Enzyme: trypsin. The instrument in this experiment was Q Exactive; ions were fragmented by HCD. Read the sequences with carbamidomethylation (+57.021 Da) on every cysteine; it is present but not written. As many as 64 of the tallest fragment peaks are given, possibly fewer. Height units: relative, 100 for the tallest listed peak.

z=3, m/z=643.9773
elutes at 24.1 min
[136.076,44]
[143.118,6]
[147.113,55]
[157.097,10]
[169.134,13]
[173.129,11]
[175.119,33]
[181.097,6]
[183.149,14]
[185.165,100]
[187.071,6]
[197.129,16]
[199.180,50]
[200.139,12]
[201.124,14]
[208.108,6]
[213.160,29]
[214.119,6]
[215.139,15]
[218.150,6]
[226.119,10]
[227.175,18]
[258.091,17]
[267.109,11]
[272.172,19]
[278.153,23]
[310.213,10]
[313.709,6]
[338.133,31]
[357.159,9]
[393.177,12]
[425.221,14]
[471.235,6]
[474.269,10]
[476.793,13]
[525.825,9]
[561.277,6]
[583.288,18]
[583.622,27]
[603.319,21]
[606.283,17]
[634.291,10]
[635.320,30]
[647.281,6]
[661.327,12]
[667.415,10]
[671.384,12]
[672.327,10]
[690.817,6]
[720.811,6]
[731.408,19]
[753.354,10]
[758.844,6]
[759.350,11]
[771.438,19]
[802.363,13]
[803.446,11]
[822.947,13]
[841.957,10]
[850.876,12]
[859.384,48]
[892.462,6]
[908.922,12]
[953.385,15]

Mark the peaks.
136.076 → imm(Y)
147.113 → y(1)
185.165 → a(2)
213.160 → b(2)
278.153 → y(2)
425.221 → y(3)
561.277 → y(8) 2+
606.283 → y(14) 3+
753.354 → b(12) 2+
758.844 → y(11) 2+
802.363 → y(12) 2+
850.876 → y(13)-NH3 2+
859.384 → y(13) 2+
908.922 → y(14) 2+

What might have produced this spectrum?
#1 IVNSHEEERFTYFMK, confident